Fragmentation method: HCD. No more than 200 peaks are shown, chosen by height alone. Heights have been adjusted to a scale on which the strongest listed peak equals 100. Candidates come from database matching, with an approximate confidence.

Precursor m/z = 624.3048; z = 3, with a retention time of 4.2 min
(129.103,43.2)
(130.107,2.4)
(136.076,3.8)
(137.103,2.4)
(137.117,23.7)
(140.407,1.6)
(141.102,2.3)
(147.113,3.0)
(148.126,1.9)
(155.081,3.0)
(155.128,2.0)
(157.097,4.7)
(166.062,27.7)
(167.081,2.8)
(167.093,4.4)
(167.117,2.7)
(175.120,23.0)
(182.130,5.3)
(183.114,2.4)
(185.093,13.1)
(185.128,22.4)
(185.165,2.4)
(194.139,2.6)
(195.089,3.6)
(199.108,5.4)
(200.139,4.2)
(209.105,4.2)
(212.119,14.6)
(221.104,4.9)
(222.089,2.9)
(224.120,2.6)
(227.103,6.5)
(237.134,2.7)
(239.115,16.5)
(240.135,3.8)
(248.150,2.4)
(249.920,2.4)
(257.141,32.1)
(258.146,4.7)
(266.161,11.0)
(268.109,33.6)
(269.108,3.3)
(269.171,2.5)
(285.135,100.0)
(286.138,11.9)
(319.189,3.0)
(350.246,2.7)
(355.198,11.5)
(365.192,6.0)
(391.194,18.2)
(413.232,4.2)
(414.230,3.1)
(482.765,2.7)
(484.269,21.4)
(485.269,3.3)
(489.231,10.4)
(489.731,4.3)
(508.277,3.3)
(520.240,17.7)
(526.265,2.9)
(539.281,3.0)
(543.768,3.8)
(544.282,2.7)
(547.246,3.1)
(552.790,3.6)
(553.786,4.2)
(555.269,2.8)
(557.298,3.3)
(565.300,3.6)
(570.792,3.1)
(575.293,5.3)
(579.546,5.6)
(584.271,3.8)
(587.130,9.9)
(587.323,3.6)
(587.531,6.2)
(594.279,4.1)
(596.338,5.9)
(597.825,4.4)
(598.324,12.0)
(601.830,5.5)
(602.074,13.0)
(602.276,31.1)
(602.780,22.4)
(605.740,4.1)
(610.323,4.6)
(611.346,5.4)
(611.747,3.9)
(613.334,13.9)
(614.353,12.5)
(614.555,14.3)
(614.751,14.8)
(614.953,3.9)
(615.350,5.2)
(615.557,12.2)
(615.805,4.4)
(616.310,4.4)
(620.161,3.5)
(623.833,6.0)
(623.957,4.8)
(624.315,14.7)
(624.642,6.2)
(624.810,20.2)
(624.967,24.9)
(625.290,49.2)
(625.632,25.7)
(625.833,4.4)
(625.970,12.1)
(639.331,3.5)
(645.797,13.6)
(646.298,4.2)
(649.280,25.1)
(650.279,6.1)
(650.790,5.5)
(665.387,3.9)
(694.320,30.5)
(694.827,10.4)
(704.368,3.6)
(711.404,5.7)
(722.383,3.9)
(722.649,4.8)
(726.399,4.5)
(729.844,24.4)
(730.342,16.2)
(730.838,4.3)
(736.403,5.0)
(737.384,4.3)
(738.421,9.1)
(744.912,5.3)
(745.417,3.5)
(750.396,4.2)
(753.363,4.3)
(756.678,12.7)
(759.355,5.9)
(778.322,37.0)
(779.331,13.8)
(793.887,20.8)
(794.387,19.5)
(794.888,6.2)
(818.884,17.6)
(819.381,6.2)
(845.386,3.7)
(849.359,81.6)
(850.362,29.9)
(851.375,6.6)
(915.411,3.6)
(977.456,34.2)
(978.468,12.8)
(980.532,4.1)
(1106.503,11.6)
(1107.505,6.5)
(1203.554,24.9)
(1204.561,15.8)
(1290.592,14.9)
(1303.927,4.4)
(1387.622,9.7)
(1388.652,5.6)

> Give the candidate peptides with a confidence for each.
* FHKAPSPEKAEEESER | 99%

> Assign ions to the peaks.
285.14 = b2 | 849.36 = y7 | 778.32 = y6 | 977.46 = y8 | 257.14 = a2 | 602.28 = y10++ | 694.32 = y12++ | 850.36 = y7 M+1 | 649.28 = y5 | 1203.55 = y10 | 729.84 = y13++ | 175.12 = y1 | 602.78 = y10++ M+1 | 484.27 = b4 | 793.89 = y14++ | 794.39 = y14++ M+1 | 391.19 = y3 | 520.24 = y4 | 730.34 = y13++ M+1 | 1204.56 = y10 M+1 | 1290.59 = y11 | 779.33 = y6 M+1 | 645.80 = y11++ | 185.09 = PS internal | 286.14 = b2 M+1 | 1106.50 = y9 | 355.20 = PEK internal | 266.16 = HK internal | 489.23 = y8++ | 694.83 = y12++ M+1 | 1387.62 = y12 | 227.10 = PE internal | 1107.51 = y9 M+1 | 794.89 = y14++ M+2 | 650.28 = y5 M+1 | 199.11 = PE-CO internal | 157.10 = PS-CO internal | 258.15 = EK internal | 610.32 = PSPEKA internal | 489.73 = y8++ M+1 | 730.84 = y13++ M+2 | 646.30 = y11++ M+1 | 413.23 = b3 | 200.14 = KA internal | 240.14 = EK-H2O internal | 485.27 = b4 M+1 | 539.28 = PSPEK internal | 167.08 = PS-H2O internal

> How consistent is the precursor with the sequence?
From the calculated m/z, 624.3025, an error of +3.7 ppm follows.

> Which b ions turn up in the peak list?
b2, b3 and b4.

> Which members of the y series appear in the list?
y1, y3, y4, y5, y6, y7, y8, y9, y10, y11, y12, y13 and y14.